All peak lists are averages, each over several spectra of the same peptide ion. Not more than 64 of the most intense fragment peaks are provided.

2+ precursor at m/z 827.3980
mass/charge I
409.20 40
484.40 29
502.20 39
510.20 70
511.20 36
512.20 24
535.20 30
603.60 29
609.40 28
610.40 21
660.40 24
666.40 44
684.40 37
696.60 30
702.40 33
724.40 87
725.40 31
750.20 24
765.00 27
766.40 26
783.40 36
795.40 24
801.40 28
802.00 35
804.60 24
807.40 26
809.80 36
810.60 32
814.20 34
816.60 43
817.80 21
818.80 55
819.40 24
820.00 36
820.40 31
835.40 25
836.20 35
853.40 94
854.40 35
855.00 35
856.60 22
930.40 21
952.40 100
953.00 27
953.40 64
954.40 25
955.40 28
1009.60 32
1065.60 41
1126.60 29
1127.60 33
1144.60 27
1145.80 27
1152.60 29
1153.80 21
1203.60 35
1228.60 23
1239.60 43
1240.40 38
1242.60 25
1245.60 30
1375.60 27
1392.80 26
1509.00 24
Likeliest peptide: SIDVSSLVEDVTM(ox)DK (prob. 0.99)
PTMs: oxidation on M13
Bond coverage: 10 of 14
Residues whose order the peaks leave open: S1-V4, D14-K15
Explained peaks: [(409.20, "y3+"), (510.20, "y4+"), (609.40, "y5+"), (724.40, "y6+"), (853.40, "y7+"), (952.40, "y8+"), (1065.60, "y9+"), (1152.60, "y10+"), (1239.60, "y11+"), (502.20, "b5+"), (702.40, "b7+"), (801.40, "b8+"), (930.40, "b9+"), (1144.60, "b11+"), (1245.60, "b12+"), (1392.80, "b13+"), (835.40, "y7-H2O+"), (484.40, "b5-H2O+"), (684.40, "b7-H2O+"), (783.40, "b8-H2O+"), (1126.60, "b11-H2O+"), (818.80, "parent-H2O++"), (725.40, "y6+ 13C"), (854.40, "y7+ 13C"), (1240.40, "y11+ 13C")]

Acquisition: This one is from Danio rerio. Fragmentation = CID. The fragment scans are low resolution (about ±0.5 m/z).